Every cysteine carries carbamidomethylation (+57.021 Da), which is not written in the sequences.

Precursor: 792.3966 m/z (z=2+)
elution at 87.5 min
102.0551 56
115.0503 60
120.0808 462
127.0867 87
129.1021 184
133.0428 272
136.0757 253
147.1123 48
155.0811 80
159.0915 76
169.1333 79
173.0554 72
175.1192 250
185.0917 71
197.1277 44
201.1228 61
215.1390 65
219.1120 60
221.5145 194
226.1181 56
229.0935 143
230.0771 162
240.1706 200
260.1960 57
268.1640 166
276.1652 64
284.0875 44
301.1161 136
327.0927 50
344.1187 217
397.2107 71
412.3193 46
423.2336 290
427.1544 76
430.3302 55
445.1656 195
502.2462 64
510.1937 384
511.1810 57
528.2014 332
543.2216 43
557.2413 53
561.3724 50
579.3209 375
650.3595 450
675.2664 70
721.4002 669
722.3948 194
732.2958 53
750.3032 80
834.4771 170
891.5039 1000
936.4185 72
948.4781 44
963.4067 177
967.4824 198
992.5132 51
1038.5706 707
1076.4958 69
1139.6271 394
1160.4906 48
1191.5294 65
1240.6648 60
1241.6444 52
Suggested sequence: [Carbamyl]-ANDTTFGLAAGVFTR [99%]
Chemical formula: C69H106N20O23
Mass error: +3.0 ppm
Explained intensity: 60%
Measured neutral mass: 1582.779 Da
Residues the ladder does not order: G11-V12
Ion assignments: 175.1192 y1, 276.1652 y2, 423.2336 y3, 579.3209 y5, 650.3595 y6, 721.4002 y7, 834.4771 y8, 891.5039 y9, 1038.5706 y10, 1139.6271 y11, 1240.6648 y12, 115.0503 b1, 229.0935 b2, 344.1187 b3, 445.1656 b4, 750.3032 b7, 327.0927 b3-NH3, 427.1544 b4-H2O, 528.2014 b5-H2O, 675.2664 b6-H2O, 732.2958 b7-H2O, 230.0771 int(ND), 120.0808 F immonium

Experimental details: organism=Homo sapiens. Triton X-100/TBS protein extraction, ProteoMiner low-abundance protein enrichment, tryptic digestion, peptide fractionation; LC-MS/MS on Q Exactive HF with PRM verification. Digestion of the proteins employed trypsin. The spectra were recorded with HCD fragmentation.